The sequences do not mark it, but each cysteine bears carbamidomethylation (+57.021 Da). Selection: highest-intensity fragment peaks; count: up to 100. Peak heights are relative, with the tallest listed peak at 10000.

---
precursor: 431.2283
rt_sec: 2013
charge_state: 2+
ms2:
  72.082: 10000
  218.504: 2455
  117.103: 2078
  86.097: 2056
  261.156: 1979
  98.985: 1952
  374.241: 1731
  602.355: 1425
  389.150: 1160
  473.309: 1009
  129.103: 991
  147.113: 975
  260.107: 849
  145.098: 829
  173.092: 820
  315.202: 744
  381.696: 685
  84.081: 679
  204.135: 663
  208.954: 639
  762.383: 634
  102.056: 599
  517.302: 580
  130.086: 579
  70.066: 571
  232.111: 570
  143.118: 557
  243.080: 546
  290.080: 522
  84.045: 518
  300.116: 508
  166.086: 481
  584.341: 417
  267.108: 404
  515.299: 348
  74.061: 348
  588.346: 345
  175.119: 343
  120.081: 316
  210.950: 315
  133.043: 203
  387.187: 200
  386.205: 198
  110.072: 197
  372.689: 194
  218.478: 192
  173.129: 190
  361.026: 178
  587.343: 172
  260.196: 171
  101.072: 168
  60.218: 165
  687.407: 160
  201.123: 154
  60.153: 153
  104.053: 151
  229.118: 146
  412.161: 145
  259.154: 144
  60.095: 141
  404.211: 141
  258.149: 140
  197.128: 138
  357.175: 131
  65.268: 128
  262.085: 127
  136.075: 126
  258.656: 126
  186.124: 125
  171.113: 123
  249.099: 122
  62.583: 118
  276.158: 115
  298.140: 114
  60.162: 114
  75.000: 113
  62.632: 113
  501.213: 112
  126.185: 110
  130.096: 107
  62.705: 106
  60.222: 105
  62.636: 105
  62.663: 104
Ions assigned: 72.082 immonium V | 86.097 immonium L/I | 261.156 y3 | 374.241 y4 | 602.355 y6 | 389.150 b3 | 473.309 y5 | 129.103 y1-H2O | 147.113 y1 | 260.107 b2 | 381.696 y7^2 | 84.081 immonium K-NH3 | 204.135 y2 | 762.383 y7 | 102.056 immonium E | 130.086 y1-NH3 | 232.111 a2 | 143.118 int(LG-CO) | 290.080 int(CE) | 84.045 immonium E-H2O | 584.341 y6-H2O | 133.043 immonium C(cam) | 372.689 y7-H2O^2 | 201.123 int(EV-CO) | 229.118 int(EV) | 262.085 int(CE-CO) | 186.124 y2-H2O | 171.113 int(LG)
Hits: {"VCEVLGGK": 0.99}
PTMs: only the fixed ones
Formula: C36H64N10O12S
Calculated monoisotopic mass: 860.4426 Da
Share of listed intensity explained: 60%
Taxon: Drosophila melanogaster

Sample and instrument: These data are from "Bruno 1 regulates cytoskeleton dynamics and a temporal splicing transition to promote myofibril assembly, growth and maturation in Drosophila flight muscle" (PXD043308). Sample: Drosophila melanogaster. Dissected flight muscle (30 flies per sample) processed with iST kit (trypsin); peptides separated on 25 cm C18 nanoLC column, 100 min gradient; Q Exactive HF, data-dependent top-10 acquisition, label-free. Experimental condition: material: flight muscle. Proteolysis was carried out with trypsin. Spectra were recorded on Q Exactive HF using HCD fragmentation.